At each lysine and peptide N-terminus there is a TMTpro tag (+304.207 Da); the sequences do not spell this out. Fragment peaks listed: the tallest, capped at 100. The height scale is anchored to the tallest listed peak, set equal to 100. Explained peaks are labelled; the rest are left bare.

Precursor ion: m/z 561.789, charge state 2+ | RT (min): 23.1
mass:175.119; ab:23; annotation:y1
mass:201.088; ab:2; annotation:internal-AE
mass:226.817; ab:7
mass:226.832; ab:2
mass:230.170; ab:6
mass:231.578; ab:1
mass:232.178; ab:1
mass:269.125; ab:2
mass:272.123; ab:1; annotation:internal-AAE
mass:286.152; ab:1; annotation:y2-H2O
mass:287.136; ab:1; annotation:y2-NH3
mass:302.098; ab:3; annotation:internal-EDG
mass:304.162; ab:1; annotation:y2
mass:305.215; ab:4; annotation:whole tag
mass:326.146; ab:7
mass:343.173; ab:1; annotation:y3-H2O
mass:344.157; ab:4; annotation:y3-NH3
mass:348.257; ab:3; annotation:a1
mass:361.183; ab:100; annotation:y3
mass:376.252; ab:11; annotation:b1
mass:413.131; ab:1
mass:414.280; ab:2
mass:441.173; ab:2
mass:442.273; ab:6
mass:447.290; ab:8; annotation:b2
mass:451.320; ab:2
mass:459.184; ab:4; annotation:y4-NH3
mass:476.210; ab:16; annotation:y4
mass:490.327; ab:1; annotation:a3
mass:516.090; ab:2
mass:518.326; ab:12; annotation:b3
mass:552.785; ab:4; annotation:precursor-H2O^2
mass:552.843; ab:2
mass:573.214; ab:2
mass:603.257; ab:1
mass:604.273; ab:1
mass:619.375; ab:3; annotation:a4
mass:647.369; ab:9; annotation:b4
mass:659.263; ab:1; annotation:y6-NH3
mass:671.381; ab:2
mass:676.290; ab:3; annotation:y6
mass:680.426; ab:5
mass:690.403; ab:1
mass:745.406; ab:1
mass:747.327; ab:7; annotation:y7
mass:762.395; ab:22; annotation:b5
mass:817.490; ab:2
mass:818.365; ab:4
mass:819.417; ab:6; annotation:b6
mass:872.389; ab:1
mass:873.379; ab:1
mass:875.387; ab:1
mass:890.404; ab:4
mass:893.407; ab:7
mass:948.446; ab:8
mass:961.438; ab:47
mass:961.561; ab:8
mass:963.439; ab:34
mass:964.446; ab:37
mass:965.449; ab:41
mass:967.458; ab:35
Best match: AAAEDGER
Confidence: 99%
PTMs: only the fixed ones; Chemical formula: C39[13C]7H76N12[15N]2O18; Monoisotopic mass: 1121.5638 Da; Backbone bonds with an ion: 7 of 7; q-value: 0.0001; From protein: Chemotaxis protein (Bd0663, Q6MQ24); Residues: 296-303; Species: Bdellovibrio bacteriovorus; Neutral mass: 1121.563 Da; Stretches of unproven order: none

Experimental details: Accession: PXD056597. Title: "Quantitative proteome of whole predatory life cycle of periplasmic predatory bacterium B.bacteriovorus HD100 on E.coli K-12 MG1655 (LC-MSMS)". Taxon: Bdellovibrio bacteriovorus HD100. Proteins were subjected to digestion with trypsin. Tandem mass spectra were obtained on Orbitrap Fusion Lumos.